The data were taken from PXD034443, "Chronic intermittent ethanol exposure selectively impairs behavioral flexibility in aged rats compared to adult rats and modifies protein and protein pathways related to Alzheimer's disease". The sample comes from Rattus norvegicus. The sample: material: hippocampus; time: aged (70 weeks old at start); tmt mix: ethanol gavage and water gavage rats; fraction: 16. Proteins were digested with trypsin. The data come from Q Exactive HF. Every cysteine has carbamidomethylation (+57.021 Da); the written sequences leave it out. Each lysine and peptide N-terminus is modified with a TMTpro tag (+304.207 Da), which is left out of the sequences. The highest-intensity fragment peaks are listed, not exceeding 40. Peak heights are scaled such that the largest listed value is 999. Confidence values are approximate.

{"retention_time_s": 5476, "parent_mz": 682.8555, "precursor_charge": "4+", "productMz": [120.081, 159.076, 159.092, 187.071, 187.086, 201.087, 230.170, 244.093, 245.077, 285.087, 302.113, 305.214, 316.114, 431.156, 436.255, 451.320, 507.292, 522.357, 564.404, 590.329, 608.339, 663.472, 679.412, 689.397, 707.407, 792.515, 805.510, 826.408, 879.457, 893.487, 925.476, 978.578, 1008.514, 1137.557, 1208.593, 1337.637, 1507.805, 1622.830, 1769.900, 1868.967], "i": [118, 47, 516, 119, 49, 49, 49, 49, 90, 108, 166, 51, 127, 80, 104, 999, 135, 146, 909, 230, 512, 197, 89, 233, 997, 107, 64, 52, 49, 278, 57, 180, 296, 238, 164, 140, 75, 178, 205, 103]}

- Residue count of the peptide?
  Length: 19 residues.

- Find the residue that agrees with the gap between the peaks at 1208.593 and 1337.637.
  The two peaks differ by 129.044; this matches glutamate (E), residue mass 129.043.

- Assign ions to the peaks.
  451.320 y1 | 707.407 b4 | 564.404 y2 | 159.092 imm(W) | 608.339 b3 | 1008.514 b6 | 893.487 b5 | 1137.557 b7 | 689.397 b4-18 | 590.329 b3-18 | 663.472 y3 | 978.578 y6 | 302.113 int(WD) | 1208.593 b8 | 1337.637 b9 | 507.292 b2 | 316.114 int(DEA) | 187.071 int(GE) | 792.515 y4 | 436.255 b1 | 245.077 int(DE) | 679.412 a4 | 431.156 int(WDE) | 305.214 cleaved tag | 244.093 int(QD) | 201.087 int(EA) | 159.076 int(GE-28)

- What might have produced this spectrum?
  1. MATVWDEAEQDGIGEEVLK - confident, 99%

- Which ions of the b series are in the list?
  b1, b2, b3, b4, b5, b6, b7, b8 and b9.